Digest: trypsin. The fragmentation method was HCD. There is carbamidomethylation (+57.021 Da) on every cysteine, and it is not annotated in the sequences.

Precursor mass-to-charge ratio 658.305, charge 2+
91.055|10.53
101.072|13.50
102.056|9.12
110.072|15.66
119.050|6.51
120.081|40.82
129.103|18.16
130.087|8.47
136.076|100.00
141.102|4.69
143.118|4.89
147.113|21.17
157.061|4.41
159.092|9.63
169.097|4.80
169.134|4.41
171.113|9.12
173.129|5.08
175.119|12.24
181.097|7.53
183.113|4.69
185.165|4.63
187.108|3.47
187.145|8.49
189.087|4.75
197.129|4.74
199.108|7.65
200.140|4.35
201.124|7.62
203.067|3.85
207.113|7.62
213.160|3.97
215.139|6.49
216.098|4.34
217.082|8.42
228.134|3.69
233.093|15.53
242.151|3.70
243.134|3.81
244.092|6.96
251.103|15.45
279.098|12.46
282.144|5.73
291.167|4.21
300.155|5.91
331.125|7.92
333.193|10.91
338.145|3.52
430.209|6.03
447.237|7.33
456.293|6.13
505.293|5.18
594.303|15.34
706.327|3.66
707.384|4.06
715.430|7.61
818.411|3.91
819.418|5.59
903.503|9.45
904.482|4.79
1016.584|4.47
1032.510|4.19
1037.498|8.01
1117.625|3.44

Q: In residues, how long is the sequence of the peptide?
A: Residues: 10.

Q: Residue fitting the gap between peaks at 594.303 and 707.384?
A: Peak-to-peak difference 113.081; matches leucine or isoleucine (L/I), residue mass 113.084.

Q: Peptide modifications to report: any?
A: No modification to report.

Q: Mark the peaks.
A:
147.113: y1 +K
333.193: y2 +W
447.237: y3 +N
594.303: y4 +F
707.384: y5 +I
1037.498: y8 +SDQ
279.098: b2 +YD
129.103: y1-H2O
130.087: y1-NH3
430.209: y3-NH3
818.411: y6-NH3
251.103: a2
203.067: int. DS
216.098: int. DQ-CO
242.151: int. QI
244.092: int. DQ
331.125: int. SDQ
101.072: immonium Q
120.081: immonium F
136.076: immonium Y
159.092: immonium W

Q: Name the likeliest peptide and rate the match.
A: {"YDSDQIFNWK": 0.99}

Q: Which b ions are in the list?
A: b2.

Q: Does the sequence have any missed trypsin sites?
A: Zero.

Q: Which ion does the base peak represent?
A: The ion immonium Y gives the peak at m/z 136.076; it corresponds to the immonium ion of tyrosine.

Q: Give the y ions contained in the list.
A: y1, y2, y3, y4, y5 and y8.